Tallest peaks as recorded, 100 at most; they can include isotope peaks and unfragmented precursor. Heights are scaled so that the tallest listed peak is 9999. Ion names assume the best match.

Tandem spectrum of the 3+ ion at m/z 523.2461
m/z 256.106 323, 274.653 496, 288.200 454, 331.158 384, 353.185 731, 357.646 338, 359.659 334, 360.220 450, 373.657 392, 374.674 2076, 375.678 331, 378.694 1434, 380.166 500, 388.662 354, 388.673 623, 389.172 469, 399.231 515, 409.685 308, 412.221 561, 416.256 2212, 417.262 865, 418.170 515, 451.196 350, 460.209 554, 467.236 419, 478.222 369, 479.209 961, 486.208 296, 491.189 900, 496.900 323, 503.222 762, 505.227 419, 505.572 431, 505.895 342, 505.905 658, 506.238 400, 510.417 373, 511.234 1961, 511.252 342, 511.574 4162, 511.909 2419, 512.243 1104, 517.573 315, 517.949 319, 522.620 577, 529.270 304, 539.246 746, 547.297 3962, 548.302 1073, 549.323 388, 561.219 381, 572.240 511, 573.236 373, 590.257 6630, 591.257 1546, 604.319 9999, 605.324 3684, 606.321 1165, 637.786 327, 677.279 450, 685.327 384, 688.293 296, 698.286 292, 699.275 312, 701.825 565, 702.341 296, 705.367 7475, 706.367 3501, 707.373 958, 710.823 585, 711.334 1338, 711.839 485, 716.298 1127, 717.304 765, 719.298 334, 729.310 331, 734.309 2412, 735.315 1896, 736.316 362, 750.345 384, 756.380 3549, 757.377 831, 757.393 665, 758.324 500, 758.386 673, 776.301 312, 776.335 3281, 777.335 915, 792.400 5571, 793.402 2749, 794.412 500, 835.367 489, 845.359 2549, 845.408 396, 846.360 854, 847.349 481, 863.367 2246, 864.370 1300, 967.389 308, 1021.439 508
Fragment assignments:
288.200,y2 +LR
416.256,y3 +Q
547.297,y4 +M
604.319,y5 +G
705.367,y6 +T
353.185,y6++
792.400,y7 +S
503.222,b4
590.257,b5 +S
776.335,b6 +W
388.673,b6++
863.367,b7 +S
1021.439,b9 +TG
399.231,y3-NH3
486.208,b4-NH3
572.240,b5-H2O
573.236,b5-NH3
758.324,b6-H2O
380.166,b6-NH3++
845.359,b7-H2O
688.293,b12-H2O++
835.367,a7
517.573,parent-NH3+++
418.170,int. TGMQ
389.172,b6++ isotope
417.262,y3 isotope
548.302,y4 isotope
591.257,b5 isotope
605.324,y5 isotope
606.321,y5 2nd isotope
706.367,y6 isotope
707.373,y6 2nd isotope
777.335,b6 isotope
793.402,y7 isotope
794.412,y7 2nd isotope
846.360,b7-H2O isotope
864.370,b7 isotope
Candidate peptides: {"KDVC(+57.02)SWSTGMQLR": "secure"}
Formula: C65H106N20O21S2; Monoisotopic mass: 1566.7283 Da; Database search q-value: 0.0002; Organism: Homo sapiens; Observed mass: 1566.716 Da

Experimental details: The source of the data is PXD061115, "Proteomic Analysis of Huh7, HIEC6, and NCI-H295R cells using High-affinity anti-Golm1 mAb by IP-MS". Sample from Homo sapiens. Sample details: strain: NCI-H295R; treatment: control IgG pull-down; extract: immunoprecipitation. Proteins were digested with trypsin. Instrument: Bruker Daltonics timsTOF series.